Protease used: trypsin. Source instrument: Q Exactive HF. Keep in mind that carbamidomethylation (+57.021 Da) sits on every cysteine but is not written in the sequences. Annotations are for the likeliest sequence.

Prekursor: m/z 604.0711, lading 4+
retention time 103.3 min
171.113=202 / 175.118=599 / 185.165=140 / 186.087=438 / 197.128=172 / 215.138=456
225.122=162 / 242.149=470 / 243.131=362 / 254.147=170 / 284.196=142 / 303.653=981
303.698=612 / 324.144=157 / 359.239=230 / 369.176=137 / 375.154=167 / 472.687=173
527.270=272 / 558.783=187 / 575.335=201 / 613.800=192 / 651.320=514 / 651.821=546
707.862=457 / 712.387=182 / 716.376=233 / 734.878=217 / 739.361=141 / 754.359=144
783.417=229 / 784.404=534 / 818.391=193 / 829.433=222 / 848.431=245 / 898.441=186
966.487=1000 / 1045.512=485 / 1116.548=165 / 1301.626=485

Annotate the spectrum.
mz,ion
527.270,y(4)+
712.387,y(6)+
783.417,y(7)+
898.441,y(8)+
1045.512,y(9)+
1116.548,y(10)+
558.783,y(10)++
1301.626,y(12)+
651.320,y(12)++
707.862,y(13)++
171.113,b(2)+
284.196,b(3)+
829.433,b(8)+
613.800,y(11)-H2O++
784.404,y(15)-NH3++
651.821,y(12)++ 13C

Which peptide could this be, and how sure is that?
1. GIIELSTDAVIGQAFDAGKHWKG, 99%

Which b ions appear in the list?
b2, b3 and b8.

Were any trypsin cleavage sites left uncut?
The missed-cleavage count is 2, with no cut after K19 and K22.

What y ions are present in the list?
y4, y6, y7, y8, y9, y10, y12 and y13.